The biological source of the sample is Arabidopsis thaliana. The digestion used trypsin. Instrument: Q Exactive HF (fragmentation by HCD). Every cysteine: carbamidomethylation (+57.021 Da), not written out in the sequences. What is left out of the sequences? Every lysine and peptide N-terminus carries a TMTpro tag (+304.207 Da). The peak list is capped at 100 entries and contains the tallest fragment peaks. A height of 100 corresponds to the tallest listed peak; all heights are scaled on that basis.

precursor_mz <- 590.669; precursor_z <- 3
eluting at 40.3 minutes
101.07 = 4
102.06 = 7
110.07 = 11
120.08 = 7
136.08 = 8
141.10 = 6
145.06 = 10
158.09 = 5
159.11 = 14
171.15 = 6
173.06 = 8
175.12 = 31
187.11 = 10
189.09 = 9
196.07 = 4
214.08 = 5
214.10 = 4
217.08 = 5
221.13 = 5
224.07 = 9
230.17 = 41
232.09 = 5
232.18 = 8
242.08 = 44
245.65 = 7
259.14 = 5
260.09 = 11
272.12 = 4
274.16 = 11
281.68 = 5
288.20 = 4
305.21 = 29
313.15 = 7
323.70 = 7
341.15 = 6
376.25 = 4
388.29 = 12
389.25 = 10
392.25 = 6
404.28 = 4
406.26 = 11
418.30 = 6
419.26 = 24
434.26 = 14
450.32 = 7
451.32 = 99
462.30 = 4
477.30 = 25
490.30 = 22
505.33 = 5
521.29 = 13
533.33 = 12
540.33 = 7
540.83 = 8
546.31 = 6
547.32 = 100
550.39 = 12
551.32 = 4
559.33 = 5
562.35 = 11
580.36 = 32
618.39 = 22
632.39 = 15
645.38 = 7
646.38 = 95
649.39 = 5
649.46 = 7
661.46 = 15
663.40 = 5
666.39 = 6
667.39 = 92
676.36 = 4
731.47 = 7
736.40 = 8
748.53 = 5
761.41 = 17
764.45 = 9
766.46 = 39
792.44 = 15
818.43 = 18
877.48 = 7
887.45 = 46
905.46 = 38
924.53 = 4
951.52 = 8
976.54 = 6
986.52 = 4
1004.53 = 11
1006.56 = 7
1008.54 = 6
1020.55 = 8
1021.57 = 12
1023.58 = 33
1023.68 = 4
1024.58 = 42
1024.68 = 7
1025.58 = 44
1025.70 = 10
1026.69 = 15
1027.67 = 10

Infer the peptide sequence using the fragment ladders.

A neutral mass of 1768.985 Da follows from the precursor at m/z 590.669 with charge 3+.

Stepping through the y ions from the C-terminus, beginning from water plus a proton (19.018):
y1 451.32: +432.30 = K(+304.21)
y2 580.36: +129.04 = E
y3 667.39: +87.03 = S
y4 766.46: +99.07 = V
The gap from the last y ion to the whole peptide (MH+) is 1003.53, which corresponds to a stretch that the mass alone does not identify

b ions read from the N-terminal end; the starting point is a proton (1.007):
b1 419.26: +418.25 = N with the terminal +304.21
b2 490.30: +71.04 = A
b3 547.32: +57.02 = G
b4 646.38: +99.06 = V
b5 761.41: +115.03 = tentatively D
b6 818.43: +57.02 = G
b7 905.46: +87.03 = S
b8 1004.53: +99.07 = V

Combined: NAGV<gap 115.03>GSVVSEK. These steps give only the mass of each gap.

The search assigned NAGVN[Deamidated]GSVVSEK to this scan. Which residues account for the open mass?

115.03 Da is N[Deamidated], whose residues add up to 115.027.
Calculated mass 1768.982 Da; observed 1768.985 Da.

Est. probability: 99%
Peak annotations:
mz,ion
102.06,immonium E
145.06,int GS
159.11,int SV-CO
173.06,int N[Deamidated]G
187.11,int SV
189.09,int SE-CO
217.08,int SE
242.08,int N[Deamidated]GS-H2O
260.09,int N[Deamidated]GS
272.12,int GVN[Deamidated]
281.68,y2-H2O²⁺
305.21,cleaved tag
419.26,b1
451.32,y1
462.30,a2
490.30,b2
547.32,b3
562.35,y2-H2O
580.36,y2
618.39,a4
646.38,b4
649.39,y3-H2O
667.39,y3
761.41,b5
766.46,y4
818.43,b6
887.45,b7-H2O
905.46,b7
976.54,a8
986.52,b8-H2O
1004.53,b8